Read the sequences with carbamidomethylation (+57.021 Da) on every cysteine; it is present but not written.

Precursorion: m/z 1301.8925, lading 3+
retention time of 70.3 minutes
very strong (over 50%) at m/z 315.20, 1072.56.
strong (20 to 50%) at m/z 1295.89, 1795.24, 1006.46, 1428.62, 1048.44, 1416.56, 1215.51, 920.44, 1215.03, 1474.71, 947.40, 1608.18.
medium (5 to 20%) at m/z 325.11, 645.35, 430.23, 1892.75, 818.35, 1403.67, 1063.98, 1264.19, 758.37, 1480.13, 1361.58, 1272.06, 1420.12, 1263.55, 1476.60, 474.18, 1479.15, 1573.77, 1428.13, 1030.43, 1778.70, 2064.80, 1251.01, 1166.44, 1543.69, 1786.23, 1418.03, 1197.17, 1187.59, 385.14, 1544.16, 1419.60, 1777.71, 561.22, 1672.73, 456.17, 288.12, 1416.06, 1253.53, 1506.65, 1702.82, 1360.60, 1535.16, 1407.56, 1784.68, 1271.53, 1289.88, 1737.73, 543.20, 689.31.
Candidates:
* DASEASKEETPSENGMNN(+0.98)GDHEVASEDGPSSVSKDPAK, 75%
* DASEASKEETPSEN(+0.98)GMNNGDHEVASEDGPSSVSKDPAK, 20%
Observed mass: 3902.656 Da
Peaks accounted for under the best match: 288.12 is int. ASE, 315.20 is y3, 385.14 is b4-H2O, 430.23 is y4, 456.17 is b5-H2O, 474.18 is b5, 543.20 is b6-H2O, 561.22 is b6, 645.35 is y6, 689.31 is b7, 818.35 is b8, 920.44 is y18++, 947.40 is b9, 1006.46 is y20++, 1030.43 is b10-H2O, 1048.44 is b10, 1063.98 is y21++, 1072.56 is y11, 1187.59 is y12, 1215.03 is y24++, 1215.51 is b23++, 1251.01 is b24++, 1263.55 is y25-NH3++, 1272.06 is y25++, 1295.89 is precursor-H2O+++, 1361.58 is b13, 1403.67 is y14, 1407.56 is b27-H2O++, 1416.56 is b27++, 1419.60 is y28-H2O++, 1420.12 is y28-NH3++, 1428.62 is y28++, 1474.71 is y15, 1479.15 is y29++, 1535.16 is y30-NH3++, 1573.77 is y16, 1608.18 is y31++, 1702.82 is y17, 1737.73 is b34++, 1777.71 is b17, 1786.23 is b35-H2O++, 1795.24 is b35++, 1892.75 is b18, 2064.80 is b20

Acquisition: The peptides come from proteins digested with trypsin. Spectrometer: Q Exactive.